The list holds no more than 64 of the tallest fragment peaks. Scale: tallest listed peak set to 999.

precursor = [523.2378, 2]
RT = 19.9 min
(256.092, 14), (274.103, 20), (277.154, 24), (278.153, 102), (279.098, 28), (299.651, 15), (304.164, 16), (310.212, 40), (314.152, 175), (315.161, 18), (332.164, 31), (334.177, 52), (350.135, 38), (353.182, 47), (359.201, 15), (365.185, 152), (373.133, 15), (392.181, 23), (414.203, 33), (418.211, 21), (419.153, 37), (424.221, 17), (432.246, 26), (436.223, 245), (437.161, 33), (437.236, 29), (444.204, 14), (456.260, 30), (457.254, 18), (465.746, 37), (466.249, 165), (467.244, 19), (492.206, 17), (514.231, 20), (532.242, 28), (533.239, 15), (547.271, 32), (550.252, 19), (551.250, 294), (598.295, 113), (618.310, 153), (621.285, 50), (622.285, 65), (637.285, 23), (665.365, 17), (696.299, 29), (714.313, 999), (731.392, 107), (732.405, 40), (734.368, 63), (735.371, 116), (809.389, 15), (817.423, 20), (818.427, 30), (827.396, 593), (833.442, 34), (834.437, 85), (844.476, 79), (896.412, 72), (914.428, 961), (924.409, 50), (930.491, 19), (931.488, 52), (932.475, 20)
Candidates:
1) MSIYDASMK: almost certain
PTMs: none; Calculated mass: 1044.4620 Da; Mass error: -0.9 ppm; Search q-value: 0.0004; Species: Myxococcus xanthus
Peak identities:
278.153 y2
365.185 y3
436.223 y4
551.250 y5
714.313 y6
827.396 y7
414.203 y7^2
914.428 y8
332.164 b3
418.211 y4-18
533.239 y5-18
696.299 y6-18
809.389 y7-18
896.412 y8-18
314.152 b3-18
514.231 precursor-18^2
256.092 internal DAS-18
274.103 internal DAS
277.154 internal IY
279.098 internal YD
350.135 internal YDA
392.181 internal IYD

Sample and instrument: The sample analysed here came from Myxococcus xanthus DK 1622. Conditions of this sample: strain: DK1622 background; material: cells. The enzyme used for digestion was trypsin. The instrument was Orbitrap Exploris 480, and the fragmentation method was HCD.